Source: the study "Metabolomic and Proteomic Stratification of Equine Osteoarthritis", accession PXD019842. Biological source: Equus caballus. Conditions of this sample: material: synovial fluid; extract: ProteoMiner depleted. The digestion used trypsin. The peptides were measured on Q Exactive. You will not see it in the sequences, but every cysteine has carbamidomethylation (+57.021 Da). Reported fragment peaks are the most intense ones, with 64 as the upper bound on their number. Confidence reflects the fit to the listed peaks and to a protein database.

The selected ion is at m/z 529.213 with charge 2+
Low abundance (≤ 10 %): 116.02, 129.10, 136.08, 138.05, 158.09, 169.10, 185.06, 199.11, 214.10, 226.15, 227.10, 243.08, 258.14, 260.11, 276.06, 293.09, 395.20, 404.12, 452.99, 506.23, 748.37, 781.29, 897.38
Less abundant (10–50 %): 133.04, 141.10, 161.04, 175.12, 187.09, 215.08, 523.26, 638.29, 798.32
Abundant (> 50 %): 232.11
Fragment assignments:
y1 +R	175.12
y3 +GY	395.20
y4 +Q	523.26
y5 +D	638.29
y6 +C	798.32
y7 +V	897.38
b2 +CV	260.11
y1-NH3	158.09
y4-NH3	506.23
y6-NH3	781.29
a1	133.04
a2	232.11
int CD	276.06
int CDQ	404.12
Imm-Y	136.08
Interpretation: CVCDQGYR
Confidence in the match: 99%
Could also be: nothing close
Chemical formula: C41H64N14O15S2; Share of listed intensity explained: 69%; Protein match: Latent-transforming growth factor beta-binding protein 1 (LTBP1, F6W6E8); Taxon: Equus caballus